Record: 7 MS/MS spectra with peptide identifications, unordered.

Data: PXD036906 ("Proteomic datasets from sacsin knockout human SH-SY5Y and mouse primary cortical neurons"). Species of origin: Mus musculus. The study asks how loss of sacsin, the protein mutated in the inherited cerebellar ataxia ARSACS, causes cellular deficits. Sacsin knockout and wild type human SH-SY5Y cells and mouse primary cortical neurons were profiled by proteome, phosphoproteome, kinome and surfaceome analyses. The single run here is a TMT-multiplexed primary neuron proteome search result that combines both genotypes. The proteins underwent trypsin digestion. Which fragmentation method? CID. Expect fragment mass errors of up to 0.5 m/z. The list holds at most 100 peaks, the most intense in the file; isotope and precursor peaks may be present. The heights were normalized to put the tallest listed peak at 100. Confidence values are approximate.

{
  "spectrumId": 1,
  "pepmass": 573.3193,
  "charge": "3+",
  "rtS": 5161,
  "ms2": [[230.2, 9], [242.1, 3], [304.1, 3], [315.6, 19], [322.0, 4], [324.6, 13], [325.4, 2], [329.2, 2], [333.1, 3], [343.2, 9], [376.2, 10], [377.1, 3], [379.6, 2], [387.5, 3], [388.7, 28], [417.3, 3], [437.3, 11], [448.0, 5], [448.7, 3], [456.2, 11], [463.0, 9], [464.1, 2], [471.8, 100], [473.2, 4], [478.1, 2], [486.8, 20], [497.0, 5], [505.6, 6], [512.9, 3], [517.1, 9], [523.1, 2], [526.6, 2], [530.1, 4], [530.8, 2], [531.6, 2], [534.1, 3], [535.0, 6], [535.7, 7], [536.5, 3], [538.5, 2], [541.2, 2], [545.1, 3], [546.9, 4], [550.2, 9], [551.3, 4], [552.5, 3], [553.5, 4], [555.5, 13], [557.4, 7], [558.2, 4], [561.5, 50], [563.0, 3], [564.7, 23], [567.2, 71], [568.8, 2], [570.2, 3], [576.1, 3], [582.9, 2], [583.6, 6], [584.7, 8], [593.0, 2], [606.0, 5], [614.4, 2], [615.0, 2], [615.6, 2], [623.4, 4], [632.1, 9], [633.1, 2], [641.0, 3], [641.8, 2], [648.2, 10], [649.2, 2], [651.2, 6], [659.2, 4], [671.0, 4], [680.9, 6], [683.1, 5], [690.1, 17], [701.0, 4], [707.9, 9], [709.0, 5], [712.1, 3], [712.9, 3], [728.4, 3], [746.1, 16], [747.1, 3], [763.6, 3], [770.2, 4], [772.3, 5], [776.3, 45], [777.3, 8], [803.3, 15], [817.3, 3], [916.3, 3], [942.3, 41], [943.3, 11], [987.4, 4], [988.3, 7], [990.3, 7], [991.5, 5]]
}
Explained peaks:
304.1 y2 +ER
545.1 y4 +QI
659.2 y5 +N
746.1 y6 +S
942.3 y8 +PV
471.8 y8++
448.0 b2 +[+229.1629]-FA
648.2 b4 +SL
324.6 b4++
776.3 b5 +Q
388.7 b5++
437.3 b6++ +P
486.8 b7++ +V
707.9 b11++
517.1 b3-H2O
567.2 parent-H2O+++
649.2 b4 isotope
747.1 y6 isotope
777.3 b5 isotope
943.3 y8 isotope
Top candidate: [+229.1629]-FASLQPVSNQIER (99%)
Calculated monoisotopic mass: 1716.9362 Da; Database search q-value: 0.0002

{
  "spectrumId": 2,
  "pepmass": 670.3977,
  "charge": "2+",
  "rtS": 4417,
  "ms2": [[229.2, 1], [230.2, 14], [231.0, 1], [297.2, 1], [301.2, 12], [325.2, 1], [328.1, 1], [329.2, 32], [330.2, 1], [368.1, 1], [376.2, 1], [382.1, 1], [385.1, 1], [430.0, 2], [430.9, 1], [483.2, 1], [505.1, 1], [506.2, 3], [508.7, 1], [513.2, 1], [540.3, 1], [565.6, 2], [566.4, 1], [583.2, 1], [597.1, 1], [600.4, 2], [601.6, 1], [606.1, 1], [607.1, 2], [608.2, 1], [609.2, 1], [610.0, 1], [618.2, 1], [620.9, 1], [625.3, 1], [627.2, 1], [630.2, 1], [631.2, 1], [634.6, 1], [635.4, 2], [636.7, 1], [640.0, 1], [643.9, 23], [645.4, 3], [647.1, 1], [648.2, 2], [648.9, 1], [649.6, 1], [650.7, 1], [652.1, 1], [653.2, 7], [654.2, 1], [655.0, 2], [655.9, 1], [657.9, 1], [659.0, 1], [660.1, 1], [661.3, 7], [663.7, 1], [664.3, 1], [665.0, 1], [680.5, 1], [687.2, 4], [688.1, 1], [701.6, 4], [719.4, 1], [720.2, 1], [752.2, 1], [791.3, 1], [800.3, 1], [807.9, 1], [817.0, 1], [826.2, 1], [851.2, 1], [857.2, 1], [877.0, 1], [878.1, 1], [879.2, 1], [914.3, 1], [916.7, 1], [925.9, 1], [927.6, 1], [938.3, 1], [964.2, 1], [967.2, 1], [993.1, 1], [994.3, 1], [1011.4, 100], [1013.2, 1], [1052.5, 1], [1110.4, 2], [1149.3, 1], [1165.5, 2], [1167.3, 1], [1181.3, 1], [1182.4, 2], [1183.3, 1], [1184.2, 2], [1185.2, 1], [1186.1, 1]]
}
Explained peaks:
687.2 y6
1011.4 y10
506.2 y10++
329.2 b1 +[+229.1629]-V
653.2 b5
301.2 a1
661.3 parent-H2O++
654.2 b5 isotope
688.1 y6 isotope
Top candidate: [+229.1629]-VPGGLPTSNLR (90%)
Calculated monoisotopic mass: 1338.7822 Da; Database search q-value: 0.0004

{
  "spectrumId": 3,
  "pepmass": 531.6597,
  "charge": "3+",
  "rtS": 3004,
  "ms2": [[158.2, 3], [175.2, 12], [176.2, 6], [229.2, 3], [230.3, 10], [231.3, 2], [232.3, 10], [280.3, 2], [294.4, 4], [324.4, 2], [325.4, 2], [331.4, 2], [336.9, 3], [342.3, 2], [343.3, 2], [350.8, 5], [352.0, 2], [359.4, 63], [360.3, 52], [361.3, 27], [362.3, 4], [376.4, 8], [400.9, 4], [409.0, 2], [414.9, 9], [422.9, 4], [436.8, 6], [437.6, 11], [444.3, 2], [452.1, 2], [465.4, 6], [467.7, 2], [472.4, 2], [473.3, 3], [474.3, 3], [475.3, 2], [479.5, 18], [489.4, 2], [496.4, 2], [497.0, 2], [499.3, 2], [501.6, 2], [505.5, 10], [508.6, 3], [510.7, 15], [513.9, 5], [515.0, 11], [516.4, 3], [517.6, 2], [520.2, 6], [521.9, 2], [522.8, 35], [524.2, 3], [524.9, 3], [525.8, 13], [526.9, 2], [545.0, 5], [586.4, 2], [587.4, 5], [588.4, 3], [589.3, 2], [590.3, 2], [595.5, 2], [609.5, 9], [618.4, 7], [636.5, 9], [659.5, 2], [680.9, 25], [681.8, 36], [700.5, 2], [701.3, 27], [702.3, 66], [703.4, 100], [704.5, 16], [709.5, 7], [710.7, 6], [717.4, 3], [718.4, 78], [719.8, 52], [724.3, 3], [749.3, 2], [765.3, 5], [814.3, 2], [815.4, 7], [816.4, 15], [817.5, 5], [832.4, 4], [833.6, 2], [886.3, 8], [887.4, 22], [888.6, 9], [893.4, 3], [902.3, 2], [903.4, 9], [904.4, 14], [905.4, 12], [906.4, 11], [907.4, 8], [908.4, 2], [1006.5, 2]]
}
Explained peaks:
376.4 y1 +K[+229.1629]
505.5 y2 +E
636.5 y3 +M
765.3 y4 +E
893.4 y5 +Q
587.4 b1 +[+229.1629]-K[+229.1629]
414.9 b3++ +IQ
479.5 b4++ +E
609.5 b6++ +ME
525.8 parent-H2O+++
Top candidate: [+229.1629]-K[+229.1629]IQEMEK[+229.1629] (90%)
Calculated monoisotopic mass: 1591.9576 Da; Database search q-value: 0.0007

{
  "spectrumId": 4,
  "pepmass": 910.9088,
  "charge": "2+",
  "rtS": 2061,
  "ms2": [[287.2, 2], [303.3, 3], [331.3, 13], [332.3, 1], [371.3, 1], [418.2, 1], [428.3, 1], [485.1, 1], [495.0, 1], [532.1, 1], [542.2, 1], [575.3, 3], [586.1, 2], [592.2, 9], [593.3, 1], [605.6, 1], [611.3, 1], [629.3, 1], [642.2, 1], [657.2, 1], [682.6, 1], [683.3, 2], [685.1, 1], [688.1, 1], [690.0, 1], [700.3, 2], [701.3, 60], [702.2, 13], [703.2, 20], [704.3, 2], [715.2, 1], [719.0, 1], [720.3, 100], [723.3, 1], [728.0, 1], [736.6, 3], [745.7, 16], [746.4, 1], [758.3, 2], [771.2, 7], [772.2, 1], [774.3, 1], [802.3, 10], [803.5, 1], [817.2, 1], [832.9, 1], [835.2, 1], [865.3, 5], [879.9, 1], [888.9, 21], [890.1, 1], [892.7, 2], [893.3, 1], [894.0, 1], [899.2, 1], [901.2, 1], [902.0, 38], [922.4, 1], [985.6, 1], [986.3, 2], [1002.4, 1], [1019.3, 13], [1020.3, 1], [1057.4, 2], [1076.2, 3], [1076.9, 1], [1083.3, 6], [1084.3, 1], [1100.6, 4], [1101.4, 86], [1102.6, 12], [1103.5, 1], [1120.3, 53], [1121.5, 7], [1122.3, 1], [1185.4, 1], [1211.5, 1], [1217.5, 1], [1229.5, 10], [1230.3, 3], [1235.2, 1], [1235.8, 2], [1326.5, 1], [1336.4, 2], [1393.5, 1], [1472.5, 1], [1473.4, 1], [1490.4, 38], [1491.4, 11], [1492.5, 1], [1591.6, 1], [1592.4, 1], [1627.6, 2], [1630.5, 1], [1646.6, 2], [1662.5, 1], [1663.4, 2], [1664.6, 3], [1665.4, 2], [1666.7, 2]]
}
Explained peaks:
592.2 y4
720.3 y5 +Q
1019.3 y8 +PSD
1120.3 y9 +T
1336.4 y11 +TD
1490.4 y13 +PG
745.7 y13++
331.3 b1 +[+229.1629]-T
701.3 b5
802.3 b6 +T
1101.4 b9 +PSD
1229.5 b10 +Q
1646.6 b13 +PC[+57.0215]C[+57.0215]
575.3 y4-NH3
703.2 y5-NH3
736.6 y13-H2O++
683.3 b5-H2O
1083.3 b9-H2O
303.3 a1
902.0 parent-H2O++
593.3 y4 isotope
704.3 y5-NH3 isotope
1020.3 y8 isotope
1084.3 b9-H2O isotope
1102.6 b9 isotope
1121.5 y9 isotope
1230.3 b10 isotope
1491.4 y13 isotope
Top candidate: [+229.1629]-TPGTDTPSDQPC[+57.0215]C[+57.0215]R (99%)
Calculated monoisotopic mass: 1819.8032 Da; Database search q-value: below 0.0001

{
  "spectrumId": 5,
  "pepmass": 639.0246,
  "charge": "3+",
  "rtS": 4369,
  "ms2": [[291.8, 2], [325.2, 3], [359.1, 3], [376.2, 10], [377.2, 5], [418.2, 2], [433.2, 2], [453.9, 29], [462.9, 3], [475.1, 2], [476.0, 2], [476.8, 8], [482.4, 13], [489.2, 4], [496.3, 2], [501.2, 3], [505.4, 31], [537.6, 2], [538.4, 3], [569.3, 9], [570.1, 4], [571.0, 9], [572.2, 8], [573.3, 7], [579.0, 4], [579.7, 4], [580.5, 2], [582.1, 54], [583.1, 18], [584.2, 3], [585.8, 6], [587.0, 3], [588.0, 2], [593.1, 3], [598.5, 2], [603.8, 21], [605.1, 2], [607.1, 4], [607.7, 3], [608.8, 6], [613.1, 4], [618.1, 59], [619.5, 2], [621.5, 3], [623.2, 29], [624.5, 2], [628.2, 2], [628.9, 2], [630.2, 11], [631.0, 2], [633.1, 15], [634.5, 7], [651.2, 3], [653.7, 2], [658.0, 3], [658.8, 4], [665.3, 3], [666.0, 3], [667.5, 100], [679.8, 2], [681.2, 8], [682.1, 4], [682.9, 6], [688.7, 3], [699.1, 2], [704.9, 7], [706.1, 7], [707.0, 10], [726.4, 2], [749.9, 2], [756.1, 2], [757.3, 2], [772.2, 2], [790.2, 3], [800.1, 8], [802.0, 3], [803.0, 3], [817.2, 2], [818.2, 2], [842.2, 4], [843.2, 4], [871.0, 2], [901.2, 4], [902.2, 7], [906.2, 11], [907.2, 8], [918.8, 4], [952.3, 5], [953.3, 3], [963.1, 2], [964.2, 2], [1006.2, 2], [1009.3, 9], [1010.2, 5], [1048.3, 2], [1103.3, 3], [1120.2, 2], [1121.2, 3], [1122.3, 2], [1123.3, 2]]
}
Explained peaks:
582.1 y6
681.2 y7 +V
906.2 y10 +PGA
453.9 y10++
482.4 y11++ +G
359.1 b1 +[+229.1629]-E
501.2 b3 +AA
952.3 b8
1009.3 b9 +G
505.4 b9++
618.1 b12++ +PGA
667.5 b13++ +V
633.1 parent-H2O+++
583.1 y6 isotope
682.1 y7 isotope
907.2 y10 isotope
953.3 b8 isotope
1010.2 b9 isotope
Top candidate: [+229.1629]-EAAPTGPVGPGAVPGPGVR (99%)
Calculated monoisotopic mass: 1914.0526 Da; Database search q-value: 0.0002

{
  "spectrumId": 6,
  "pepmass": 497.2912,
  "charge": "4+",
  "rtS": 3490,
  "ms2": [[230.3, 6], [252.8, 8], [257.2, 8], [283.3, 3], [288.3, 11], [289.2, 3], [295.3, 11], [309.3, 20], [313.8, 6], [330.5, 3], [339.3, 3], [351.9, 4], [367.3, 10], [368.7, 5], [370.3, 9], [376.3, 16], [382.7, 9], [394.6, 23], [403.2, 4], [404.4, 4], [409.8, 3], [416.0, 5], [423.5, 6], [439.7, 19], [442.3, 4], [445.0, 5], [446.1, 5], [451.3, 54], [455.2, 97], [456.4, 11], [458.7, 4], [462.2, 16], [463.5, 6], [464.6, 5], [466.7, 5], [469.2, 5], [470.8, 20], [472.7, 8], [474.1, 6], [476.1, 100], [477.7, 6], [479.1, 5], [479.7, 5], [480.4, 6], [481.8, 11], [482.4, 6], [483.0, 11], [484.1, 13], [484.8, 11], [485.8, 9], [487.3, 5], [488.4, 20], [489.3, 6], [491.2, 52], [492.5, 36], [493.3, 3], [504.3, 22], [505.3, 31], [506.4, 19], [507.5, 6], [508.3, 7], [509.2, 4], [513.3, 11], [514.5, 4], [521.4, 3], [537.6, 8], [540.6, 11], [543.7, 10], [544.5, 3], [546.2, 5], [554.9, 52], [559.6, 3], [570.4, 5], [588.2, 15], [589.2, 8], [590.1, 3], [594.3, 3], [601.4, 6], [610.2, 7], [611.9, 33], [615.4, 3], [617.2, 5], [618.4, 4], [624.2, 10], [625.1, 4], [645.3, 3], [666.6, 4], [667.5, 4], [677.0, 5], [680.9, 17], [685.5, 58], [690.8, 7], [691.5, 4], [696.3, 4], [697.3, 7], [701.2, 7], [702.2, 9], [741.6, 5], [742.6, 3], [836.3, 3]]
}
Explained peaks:
376.3 y1 +K[+229.1629]
513.3 y2 +H
554.9 y8++
611.9 y9++ +N
685.5 y10++ +F
367.3 b1 +[+229.1629]-H
504.3 b2 +H
252.8 b2++
309.3 b3++ +I
382.7 b4++ +F
439.7 b5++ +N
488.4 b6++ +P
624.2 b9++ +QSG
680.9 b10++ +I
476.1 a2
370.3 y4++ or y8+++
514.5 y2 isotope
Top candidate: [+229.1629]-HHIFNPQSGIIHK[+229.1629] (99%)
Calculated monoisotopic mass: 1985.1365 Da; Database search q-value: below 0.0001

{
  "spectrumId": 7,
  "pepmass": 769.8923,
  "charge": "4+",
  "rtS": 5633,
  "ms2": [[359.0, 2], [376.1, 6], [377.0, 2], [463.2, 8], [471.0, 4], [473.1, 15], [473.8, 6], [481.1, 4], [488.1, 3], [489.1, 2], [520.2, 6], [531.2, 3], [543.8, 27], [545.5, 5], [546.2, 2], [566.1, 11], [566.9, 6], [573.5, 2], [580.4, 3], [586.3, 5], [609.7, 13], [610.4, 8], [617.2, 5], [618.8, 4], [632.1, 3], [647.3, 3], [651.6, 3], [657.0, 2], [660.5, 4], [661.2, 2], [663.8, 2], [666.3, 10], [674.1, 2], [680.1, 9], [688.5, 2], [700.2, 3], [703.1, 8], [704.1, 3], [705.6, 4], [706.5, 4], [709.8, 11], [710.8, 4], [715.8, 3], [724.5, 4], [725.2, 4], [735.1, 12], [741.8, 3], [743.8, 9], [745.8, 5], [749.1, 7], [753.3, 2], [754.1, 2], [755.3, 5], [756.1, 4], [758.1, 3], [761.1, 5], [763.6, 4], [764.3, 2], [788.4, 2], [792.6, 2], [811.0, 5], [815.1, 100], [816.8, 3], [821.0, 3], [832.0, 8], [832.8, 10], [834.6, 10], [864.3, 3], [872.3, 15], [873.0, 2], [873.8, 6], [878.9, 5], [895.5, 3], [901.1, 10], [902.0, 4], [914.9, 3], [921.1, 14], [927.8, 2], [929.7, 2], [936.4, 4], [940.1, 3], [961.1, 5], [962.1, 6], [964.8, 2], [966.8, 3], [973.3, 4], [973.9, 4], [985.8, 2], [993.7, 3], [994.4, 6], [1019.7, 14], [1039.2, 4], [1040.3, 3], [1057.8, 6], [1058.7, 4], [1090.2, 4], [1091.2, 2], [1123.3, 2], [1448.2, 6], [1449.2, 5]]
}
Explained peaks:
376.1 y1 +K[+229.1629]
473.1 y6++
566.1 y7++ +W
609.7 y8++ +S
666.3 y9++ +L
709.8 y10++ +S
815.1 y12++ +PL
543.8 y12+++
632.1 b4
703.1 b5 +A
961.1 b7 +EE
1090.2 b8 +E
1448.2 b11 +DDQ
921.1 b15-H2O++ or b15-NH3++
377.0 y1 isotope
704.1 b5 isotope
1091.2 b8 isotope
1449.2 b11 isotope
Top candidate: [+229.1629]-ATETAEEEDDQPLSLSWPTNTRK[+229.1629] (99%)
Calculated monoisotopic mass: 3075.5402 Da; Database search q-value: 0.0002